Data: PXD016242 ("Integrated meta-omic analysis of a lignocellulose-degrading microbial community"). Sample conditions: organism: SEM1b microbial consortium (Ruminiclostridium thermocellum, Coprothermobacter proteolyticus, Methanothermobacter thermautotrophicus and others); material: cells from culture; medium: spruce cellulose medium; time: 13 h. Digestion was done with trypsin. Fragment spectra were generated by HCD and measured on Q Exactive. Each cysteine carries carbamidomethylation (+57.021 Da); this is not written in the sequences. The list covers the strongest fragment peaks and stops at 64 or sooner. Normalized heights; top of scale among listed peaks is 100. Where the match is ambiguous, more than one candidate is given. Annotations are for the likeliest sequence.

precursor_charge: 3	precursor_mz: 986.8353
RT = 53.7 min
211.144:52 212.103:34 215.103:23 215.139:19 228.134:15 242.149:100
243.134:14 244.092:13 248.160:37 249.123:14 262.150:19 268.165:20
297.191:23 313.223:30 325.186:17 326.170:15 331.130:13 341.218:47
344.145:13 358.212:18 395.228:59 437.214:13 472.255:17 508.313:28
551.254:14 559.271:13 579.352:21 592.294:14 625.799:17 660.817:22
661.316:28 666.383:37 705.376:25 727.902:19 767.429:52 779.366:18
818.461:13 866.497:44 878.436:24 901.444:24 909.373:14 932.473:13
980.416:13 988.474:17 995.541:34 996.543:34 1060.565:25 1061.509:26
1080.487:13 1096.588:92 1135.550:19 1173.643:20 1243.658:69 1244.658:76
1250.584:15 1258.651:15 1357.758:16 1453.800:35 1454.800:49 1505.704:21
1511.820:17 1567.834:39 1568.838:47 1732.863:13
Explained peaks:
ion	m/z
int. PL	211.144
int. GGP	212.103
b3	242.149
y2	248.160
int. FT	249.123
int. GPL	268.165
a4	313.223
int. GGPL	325.186
b4	341.218
int. PLF	358.212
y3	395.228
b5	472.255
y4	508.313
b11-H2O++	559.271
y5	579.352
b13++	660.817
b13++ 13C	661.316
y6	666.383
y7	767.429
y8	866.497
b9	901.444
b10	988.474
y9	995.541
y9 13C	996.543
y10	1096.588
b11	1135.550
y11	1243.658
y11 13C	1244.658
y13	1453.800
y13 13C	1454.800
b16	1505.704
y15	1567.834
y15 13C	1568.838
Putative peptide: AVAVMDKADSFNAAGGPLFTEVTSALFTK
Match confidence: 0.99
Competing matches: none in contention
Modifications: none
Molecular formula: C133H208N32O42S
Theoretical neutral mass: 2957.4845 Da
Error: -0.1 ppm
Intensity explained: 70%
Bonds covered: 19 of 28
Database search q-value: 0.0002
Source protein: Pyruvate flavodoxin/ferredoxin oxidoreductase domain protein (Cthe_2392, A3DI15)
Protein positions: 315-343
Protein's organism: Acetivibrio thermocellus